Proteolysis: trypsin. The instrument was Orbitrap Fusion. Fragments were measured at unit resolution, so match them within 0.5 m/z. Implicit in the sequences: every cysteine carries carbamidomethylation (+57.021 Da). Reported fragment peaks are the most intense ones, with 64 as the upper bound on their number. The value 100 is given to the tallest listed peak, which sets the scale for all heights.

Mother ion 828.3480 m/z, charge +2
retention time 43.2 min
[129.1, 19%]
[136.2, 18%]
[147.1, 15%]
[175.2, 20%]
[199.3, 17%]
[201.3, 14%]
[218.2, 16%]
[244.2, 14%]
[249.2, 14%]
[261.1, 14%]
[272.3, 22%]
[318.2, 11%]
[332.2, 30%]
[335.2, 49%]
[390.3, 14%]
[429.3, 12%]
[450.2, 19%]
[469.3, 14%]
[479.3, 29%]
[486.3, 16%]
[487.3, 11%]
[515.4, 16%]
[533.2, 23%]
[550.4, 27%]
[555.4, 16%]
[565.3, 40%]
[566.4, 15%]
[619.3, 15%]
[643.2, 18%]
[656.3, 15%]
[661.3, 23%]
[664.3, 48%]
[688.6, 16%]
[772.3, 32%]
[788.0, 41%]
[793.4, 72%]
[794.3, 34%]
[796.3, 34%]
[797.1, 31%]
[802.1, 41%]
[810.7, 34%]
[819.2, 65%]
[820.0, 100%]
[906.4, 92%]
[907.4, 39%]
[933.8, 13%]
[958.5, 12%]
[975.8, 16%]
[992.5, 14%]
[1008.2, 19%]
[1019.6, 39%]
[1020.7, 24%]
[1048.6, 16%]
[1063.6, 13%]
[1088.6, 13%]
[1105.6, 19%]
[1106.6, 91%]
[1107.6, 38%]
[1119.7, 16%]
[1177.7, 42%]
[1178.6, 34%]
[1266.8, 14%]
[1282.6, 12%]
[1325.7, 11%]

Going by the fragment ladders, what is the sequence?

The precursor is at m/z 828.3480, its charge is 2+, and its neutral mass is 1654.681 Da.

y series from the C-terminal end, starting value H2O + H+ (19.018):
y1 175.2: +156.2 = R
y2 335.2: +160.0 = C(+57.02)
y3 450.2: +115.0 = D
y4 565.3: +115.1 = D
y5 664.3: +99.0 = V
y6 793.4: +129.1 = E
y7 906.4: +113.0 = L/I
y8 1019.6: +113.2 = L/I
y9 1106.6: +87.0 = S
y10 1177.7: +71.1 = A
Taking the last y ion from MH+ leaves 478.0 = an open gap

b series, N-terminal end first, starting from the mass of a proton (1.007):
b2 218.2: +217.2 = a gap that fits C(+57.02) + G (order open)
b3 332.2: +114.0 = N
b4 479.3: +147.1 = a gap consistent with F, or M(+15.99)
b5 550.4: +71.1 = A
b 992.5: +442.1 = an open gap

Partial sequence: [217.2]N[147.1]ASLLEVDDCR. I and L are not distinguished.

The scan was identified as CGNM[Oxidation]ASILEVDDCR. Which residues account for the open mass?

The gap of 217.2 is C[Carbamidomethyl]G, calculated 217.052.
The gap of 147.1 is M[Oxidation], calculated 147.035.
The peptide's calculated mass is 1654.675 Da.

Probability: 0.99
Fragment assignments: y7 at 906.4; y9 at 1106.6; y6 at 793.4; precursor-H2O++ at 819.2; y2 at 335.2; y5 at 664.3; y10 at 1177.7; y4 at 565.3; y8 at 1019.6; y7 iso1 at 907.4; y9 iso1 at 1107.6; y6 iso1 at 794.3; y10 iso1 at 1178.6; b3 at 332.2; b4 at 479.3; b5 at 550.4; y8 iso1 at 1020.7; b5-NH3 at 533.2; y1 at 175.2; y3 at 450.2; b2 at 218.2; y4 iso1 at 566.4; b6-H2O at 619.3; b9 at 992.5; a10 at 1063.6; y2-NH3 at 318.2